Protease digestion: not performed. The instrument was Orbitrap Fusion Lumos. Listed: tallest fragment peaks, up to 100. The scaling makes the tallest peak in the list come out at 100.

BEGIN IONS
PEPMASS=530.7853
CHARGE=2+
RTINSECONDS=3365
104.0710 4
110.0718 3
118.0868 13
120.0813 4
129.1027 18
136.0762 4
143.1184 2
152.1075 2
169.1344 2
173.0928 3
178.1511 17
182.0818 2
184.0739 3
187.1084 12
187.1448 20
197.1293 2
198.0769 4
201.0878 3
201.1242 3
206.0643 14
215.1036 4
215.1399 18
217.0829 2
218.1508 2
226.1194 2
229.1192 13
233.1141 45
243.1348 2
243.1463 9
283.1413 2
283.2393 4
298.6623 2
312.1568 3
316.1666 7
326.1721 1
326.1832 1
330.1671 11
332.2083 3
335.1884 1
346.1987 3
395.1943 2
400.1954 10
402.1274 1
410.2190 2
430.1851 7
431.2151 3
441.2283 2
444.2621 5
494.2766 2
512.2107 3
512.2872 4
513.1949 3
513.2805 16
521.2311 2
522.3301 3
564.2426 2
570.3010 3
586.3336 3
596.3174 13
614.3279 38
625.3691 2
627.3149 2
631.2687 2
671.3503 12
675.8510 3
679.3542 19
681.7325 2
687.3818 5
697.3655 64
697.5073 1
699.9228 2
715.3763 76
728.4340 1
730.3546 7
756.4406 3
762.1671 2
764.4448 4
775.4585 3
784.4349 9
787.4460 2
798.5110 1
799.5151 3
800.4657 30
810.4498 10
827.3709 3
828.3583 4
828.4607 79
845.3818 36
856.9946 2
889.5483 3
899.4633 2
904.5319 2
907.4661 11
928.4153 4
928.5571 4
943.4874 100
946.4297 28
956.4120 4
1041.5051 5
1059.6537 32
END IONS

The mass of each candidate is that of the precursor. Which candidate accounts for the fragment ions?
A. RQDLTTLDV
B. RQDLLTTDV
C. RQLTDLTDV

Choice A, RQDLTTLDV. Matched b and y fragment ions: 9 for A, 6 for B and 5 for C.

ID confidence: 0.99
Fragment ions: y_1+ (118.0868), y_2+ (233.1141), y_3+ (346.1987), b_3+ (400.1954), b_4+ (513.2805), b_5+ (614.3279), b_6+ (715.3763), b_7+ (828.4607), b_8+ (943.4874), y_2-H2O+ (215.1036), b_5-H2O+ (596.3174), b_5-H2O++ (298.6623), b_6-H2O+ (697.3655), b_7-H2O+ (810.4498), a_5+ (586.3336), a_6+ (687.3818), a_7+ (800.4657), LT-CO internal (187.1448), LT-H2O internal (197.1293), DL-CO internal (201.1242), LT internal (215.1399), DL internal (229.1192), DLT-H2O internal (312.1568), DLT internal (330.1671), DLTT internal (431.2151)